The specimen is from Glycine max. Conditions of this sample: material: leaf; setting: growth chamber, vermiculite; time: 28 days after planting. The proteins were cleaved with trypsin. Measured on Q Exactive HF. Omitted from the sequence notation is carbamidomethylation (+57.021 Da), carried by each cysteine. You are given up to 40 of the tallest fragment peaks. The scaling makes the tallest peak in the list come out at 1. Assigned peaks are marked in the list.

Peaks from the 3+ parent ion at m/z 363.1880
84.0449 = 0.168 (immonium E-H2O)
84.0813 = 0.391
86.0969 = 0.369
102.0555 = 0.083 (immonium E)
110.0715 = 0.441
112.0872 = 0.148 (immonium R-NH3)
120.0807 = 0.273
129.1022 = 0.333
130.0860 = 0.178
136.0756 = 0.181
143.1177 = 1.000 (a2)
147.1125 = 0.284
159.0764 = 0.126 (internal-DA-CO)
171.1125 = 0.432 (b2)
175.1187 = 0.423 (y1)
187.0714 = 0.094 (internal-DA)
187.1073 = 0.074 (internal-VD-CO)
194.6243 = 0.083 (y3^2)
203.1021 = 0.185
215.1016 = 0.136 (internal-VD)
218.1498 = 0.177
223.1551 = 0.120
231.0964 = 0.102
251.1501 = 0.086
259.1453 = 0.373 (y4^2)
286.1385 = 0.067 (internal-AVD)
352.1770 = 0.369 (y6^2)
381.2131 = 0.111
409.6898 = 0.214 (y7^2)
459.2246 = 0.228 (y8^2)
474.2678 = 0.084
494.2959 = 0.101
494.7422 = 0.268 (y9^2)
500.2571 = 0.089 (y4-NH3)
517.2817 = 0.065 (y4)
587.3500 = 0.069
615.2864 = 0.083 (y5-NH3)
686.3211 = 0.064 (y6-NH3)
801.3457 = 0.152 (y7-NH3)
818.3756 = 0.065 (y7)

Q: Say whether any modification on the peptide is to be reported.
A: No.

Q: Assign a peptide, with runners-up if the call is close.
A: VAVDADEGRR (prob. 0.99)

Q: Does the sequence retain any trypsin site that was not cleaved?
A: Yes, 1: after R9.

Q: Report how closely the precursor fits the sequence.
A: Against the calculated m/z of 363.1879, the error is +0.4 ppm.

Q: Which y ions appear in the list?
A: y1, y3, y4, y6, y7, y8 and y9.